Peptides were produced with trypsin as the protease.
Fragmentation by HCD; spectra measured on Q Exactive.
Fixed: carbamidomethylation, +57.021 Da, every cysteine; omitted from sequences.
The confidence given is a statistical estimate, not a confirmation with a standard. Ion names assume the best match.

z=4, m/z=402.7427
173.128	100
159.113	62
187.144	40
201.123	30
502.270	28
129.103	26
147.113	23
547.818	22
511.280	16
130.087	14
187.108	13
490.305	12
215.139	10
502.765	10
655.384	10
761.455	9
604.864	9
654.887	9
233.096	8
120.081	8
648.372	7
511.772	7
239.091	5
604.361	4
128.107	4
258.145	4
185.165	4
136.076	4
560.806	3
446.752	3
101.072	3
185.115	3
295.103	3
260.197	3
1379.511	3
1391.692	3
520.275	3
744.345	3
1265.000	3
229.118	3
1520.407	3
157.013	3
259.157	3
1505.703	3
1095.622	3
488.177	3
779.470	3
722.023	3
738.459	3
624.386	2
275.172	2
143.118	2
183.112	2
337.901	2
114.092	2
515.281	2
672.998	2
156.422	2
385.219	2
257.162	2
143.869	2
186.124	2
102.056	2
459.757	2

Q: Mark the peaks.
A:
147.113 y1
275.172 y2
624.386 y5
490.305 y9²⁺
547.818 y10²⁺
604.361 y11²⁺
654.887 y12²⁺
201.123 b2
129.103 y1-H2O
130.087 y1-NH3
257.162 y2-H2O
258.145 y2-NH3
183.112 b2-H2O
173.128 a2
101.072 imm(Q)
655.384 y12²⁺ M+1

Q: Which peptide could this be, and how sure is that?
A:
- SLVTLDGGKLIHVQK, very strong, 99%

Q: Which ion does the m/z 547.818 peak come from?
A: The ion observed at m/z 547.818 is y10²⁺. It represents the last 10 residues (DGGKLIHVQK), charge 2+.